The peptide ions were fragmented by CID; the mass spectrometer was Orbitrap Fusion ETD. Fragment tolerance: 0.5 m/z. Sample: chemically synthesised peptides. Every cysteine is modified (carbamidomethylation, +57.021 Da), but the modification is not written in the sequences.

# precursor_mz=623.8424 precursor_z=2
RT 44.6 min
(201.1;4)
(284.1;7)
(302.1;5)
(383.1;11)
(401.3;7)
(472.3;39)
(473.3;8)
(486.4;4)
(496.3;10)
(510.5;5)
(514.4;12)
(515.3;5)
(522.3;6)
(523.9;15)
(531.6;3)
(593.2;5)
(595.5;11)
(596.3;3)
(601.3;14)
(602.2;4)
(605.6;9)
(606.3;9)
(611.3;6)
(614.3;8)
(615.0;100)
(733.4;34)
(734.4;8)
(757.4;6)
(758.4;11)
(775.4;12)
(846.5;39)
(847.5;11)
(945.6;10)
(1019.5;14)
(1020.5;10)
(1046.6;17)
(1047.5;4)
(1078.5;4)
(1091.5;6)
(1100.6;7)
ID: AETVLNFPLDK (99%)
Modified residues: none
Chemical formula: C57H91N13O18
Theoretical neutral mass: 1245.6605 Da
Precursor mass error: +7.8 ppm
Bond coverage: 6 of 10
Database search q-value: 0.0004
Order taken from the database: A1-E2, N6-F7, P8-D10
Annotated peaks:
* 615.0 = precursor-H2O^2
* 846.5 = y_7
* 472.3 = y_4
* 733.4 = y_6
* 1046.6 = y_9
* 523.9 = y_9^2
* 601.3 = y_5-H2O
* 514.4 = b_5
* 775.4 = b_7
* 758.4 = b_7-NH3
* 847.5 = y_7 iso1
* 383.1 = b_4-H2O
* 945.6 = y_8
* 496.3 = b_5-H2O
* 734.4 = y_6 iso1
* 401.3 = b_4
* 1100.6 = b_10
* 284.1 = b_3-H2O
* 757.4 = b_7-H2O
* 611.3 = b_6-NH3
* 515.3 = b_5 iso1
* 302.1 = b_3
* 201.1 = b_2
* 1047.5 = y_9 iso1
* 486.4 = a_5
* 602.2 = y_5-H2O iso1